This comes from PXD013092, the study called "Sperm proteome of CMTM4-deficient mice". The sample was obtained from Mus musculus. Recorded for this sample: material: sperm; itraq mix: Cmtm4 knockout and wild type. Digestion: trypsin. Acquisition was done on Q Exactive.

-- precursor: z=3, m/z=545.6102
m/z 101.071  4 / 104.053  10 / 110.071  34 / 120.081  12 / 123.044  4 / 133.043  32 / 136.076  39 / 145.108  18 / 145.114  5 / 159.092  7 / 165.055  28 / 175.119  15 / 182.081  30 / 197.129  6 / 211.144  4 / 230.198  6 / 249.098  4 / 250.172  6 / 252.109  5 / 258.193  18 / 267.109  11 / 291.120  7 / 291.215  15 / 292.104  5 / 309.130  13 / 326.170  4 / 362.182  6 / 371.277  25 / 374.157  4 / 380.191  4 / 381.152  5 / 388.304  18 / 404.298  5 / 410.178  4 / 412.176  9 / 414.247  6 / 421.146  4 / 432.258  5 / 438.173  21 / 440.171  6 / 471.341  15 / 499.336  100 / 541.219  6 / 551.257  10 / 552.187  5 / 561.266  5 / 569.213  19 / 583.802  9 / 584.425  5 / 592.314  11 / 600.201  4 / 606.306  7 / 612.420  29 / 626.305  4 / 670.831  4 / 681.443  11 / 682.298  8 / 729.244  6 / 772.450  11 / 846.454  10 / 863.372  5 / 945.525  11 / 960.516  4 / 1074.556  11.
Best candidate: [iTRAQ4plex]-ILQLC[Carbamidomethyl]MGNHELY
Confidence: 99%
Lower-ranked matches: -
PTMs: an iTRAQ 4-plex tag on the N-terminus and carbamidomethylation on C5
Formula: C69[13C]3H115N18[15N]O20S2
Monoisotopic mass: 1633.8078 Da
Error: +0.6 ppm
Share of listed intensity explained: 63%
Bond coverage: 10 of 11
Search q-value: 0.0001
Species: Mus musculus
Specificity: one end was not made by the enzyme
Order not fixed by the main ion series: M6-G7
Assigned peaks: 499.336 [b3], 136.076 [immonium Y], 110.071 [immonium H], 133.043 [immonium C(cam)], 182.081 [y1], 612.420 [b4], 371.277 [b2], 438.173 [internal GNHE], 258.193 [b1], 145.108 [intact tag], 471.341 [a3], 309.130 [internal GNH], 267.109 [internal HE], 1074.556 [b8], 772.450 [b5], 104.053 [immonium M], 606.306 [b9(2+)], 230.198 [a1], 362.182 [internal HEL-H2O], 440.171 [internal MGNH], 584.425 [a4], 381.152 [internal NHE], 252.109 [internal NH], 863.372 [y7], 561.266 [y4], 670.831 [b10(2+)], 101.071 [immonium Q], 380.191 [internal HEL], 960.516 [b7], 249.098 [internal HE-H2O]